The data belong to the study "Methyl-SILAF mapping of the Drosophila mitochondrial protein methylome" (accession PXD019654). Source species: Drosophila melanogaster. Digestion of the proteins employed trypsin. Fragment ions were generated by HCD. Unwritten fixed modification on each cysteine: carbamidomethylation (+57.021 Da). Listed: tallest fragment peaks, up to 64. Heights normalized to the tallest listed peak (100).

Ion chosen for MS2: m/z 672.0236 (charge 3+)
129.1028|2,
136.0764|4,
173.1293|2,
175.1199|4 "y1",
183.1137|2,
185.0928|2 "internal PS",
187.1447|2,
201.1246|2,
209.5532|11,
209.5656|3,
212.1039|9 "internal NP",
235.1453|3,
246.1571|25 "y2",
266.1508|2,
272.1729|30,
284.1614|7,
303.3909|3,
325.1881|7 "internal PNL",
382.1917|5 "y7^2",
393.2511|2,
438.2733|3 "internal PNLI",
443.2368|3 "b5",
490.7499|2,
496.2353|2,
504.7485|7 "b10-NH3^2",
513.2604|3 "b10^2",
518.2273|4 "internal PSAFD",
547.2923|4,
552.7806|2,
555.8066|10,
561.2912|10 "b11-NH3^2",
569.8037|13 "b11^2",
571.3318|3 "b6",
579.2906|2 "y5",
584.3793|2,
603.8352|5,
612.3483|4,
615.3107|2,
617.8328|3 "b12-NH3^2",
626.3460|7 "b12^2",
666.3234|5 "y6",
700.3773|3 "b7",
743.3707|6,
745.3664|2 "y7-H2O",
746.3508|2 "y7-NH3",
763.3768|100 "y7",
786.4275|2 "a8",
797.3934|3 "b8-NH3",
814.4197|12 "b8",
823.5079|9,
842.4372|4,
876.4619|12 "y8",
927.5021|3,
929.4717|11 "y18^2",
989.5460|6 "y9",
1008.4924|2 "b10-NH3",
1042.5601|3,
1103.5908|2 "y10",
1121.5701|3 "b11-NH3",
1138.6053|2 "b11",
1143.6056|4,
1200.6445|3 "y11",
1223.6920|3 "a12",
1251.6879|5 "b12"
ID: RGAGTKENPNLIPSAFDAR
Match confidence: almost certain
Other possibilities: -
Monoisotopic mass: 2013.0392 Da; Error: +4.9 ppm; Backbone bonds with an ion: 13 of 18; From protein: RH49324p (COX5B, Q86NN8); Observed mass: 2013.049 Da; Order not shown by the fragments: G2-T5, A15-D17
Further peaks fit a co-eluting peptide: VTTLSVQIDDPR (2+, m/z 672.37): b2 201.12, y2 272.17, y5 615.31, y6 743.37, y7 842.44, y9 1042.56, y10 1143.61